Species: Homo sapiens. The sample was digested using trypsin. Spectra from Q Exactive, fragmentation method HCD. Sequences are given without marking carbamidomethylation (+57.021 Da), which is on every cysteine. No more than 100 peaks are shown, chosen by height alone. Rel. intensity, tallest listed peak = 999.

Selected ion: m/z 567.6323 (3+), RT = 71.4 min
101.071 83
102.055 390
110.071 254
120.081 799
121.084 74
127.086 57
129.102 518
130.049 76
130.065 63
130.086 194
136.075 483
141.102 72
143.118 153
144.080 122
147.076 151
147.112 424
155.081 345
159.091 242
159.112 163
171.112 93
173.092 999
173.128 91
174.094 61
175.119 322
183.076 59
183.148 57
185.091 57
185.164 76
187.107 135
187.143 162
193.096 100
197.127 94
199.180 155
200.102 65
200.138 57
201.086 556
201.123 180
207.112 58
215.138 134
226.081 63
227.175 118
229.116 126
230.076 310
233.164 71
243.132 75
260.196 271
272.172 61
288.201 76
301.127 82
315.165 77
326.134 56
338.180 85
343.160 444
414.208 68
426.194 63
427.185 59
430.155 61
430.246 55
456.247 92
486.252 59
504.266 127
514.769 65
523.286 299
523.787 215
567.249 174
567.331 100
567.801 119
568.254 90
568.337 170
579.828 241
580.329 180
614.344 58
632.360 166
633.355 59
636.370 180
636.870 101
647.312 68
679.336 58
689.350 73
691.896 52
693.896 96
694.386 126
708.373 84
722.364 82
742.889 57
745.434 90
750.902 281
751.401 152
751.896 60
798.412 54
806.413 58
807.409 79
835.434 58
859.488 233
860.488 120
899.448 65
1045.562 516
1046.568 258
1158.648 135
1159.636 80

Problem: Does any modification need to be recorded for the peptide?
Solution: Yes, report deamidation on Q2.

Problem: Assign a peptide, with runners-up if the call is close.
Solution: AQ[+0.9840]NDLIWNIKDELK (prob. 0.95)

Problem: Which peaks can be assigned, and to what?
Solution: 102.055 = immonium E; 129.102 = y1-H2O; 130.086 = y1-NH3; 147.112 = y1; 159.091 = immonium W; 173.092 = a2; 174.094 = a2 isotope; 183.076 = b2-H2O; 201.086 = b2; 260.196 = y2; 343.160 = int. NDL; 430.155 = b4; 430.246 = y7²⁺; 456.247 = int. NDLI; 486.252 = y4-H2O; 504.266 = y4; 514.769 = y8-NH3²⁺; 523.286 = y8²⁺; 523.787 = y8²⁺ isotope; 579.828 = y9²⁺; 580.329 = y9²⁺ isotope; 614.344 = y5-H2O; 632.360 = y5; 636.370 = y10²⁺; 636.870 = y10²⁺ isotope; 750.902 = y12²⁺; 751.401 = y12²⁺ isotope; 751.896 = y12²⁺ 2nd isotope; 806.413 = y13-H2O²⁺; 859.488 = y7; 860.488 = y7 isotope; 1045.562 = y8; 1046.568 = y8 isotope; 1158.648 = y9